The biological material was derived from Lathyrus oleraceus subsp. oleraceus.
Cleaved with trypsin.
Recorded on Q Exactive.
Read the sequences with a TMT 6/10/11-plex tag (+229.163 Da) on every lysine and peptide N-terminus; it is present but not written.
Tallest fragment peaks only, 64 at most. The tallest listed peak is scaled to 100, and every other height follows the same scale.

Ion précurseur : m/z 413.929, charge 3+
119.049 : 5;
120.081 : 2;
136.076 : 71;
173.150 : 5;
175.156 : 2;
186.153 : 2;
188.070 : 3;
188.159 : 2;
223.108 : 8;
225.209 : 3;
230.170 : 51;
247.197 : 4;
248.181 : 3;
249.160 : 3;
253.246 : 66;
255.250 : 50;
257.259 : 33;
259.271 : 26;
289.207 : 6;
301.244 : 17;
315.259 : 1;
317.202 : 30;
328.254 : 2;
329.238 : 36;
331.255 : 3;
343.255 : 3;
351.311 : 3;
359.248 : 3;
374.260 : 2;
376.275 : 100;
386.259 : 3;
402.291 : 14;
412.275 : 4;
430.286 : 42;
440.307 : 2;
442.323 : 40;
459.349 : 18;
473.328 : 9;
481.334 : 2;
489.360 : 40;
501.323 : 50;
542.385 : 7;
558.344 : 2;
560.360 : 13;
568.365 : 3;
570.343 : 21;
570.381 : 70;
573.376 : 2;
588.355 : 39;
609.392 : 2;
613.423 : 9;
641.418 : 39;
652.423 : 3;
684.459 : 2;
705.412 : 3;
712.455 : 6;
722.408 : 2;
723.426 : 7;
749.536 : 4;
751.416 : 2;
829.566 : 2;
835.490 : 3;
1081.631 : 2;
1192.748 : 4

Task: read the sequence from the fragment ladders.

The precursor, m/z 413.929 with charge state 3+, has neutral mass 1238.765 Da.

Take water plus a proton (19.018) as the start and read the y series from the C-terminus:
y1 376.275: +357.257 = K(+229.16)
y2 489.360: +113.085 = L/I
y3 652.423: +163.063 = Y
Final y -> MH+: 587.35 = a gap (residues unknown)

Series: b; read from: N-terminus; start: a proton (1.007):
b1 317.202: +316.195 = S with the terminal +229.16
b2 430.286: +113.084 = L/I
b3 501.323: +71.037 = A
b4 588.355: +87.032 = S
b5 751.416: +163.061 = Y
Last b ion to MH+ minus water: 470.35 = a mass that would fit K(+229.16) + L/I

Assigned peptide SLASYIK, theoretical mass 1238.764 Da. Telling L from I takes more than these masses.

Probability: 99%
Labelled peaks: 376.275: y1, 136.076: immonium Y, 230.170: whole tag, 501.323: b3, 430.286: b2, 489.360: y2, 588.355: b4, 317.202: b1, 570.343: b4-H2O, 402.291: a2, 560.360: a4, 473.328: a3, 723.426: a5, 289.207: a1, 412.275: b2-H2O, 359.248: y1-NH3, 652.423: y3, 751.416: b5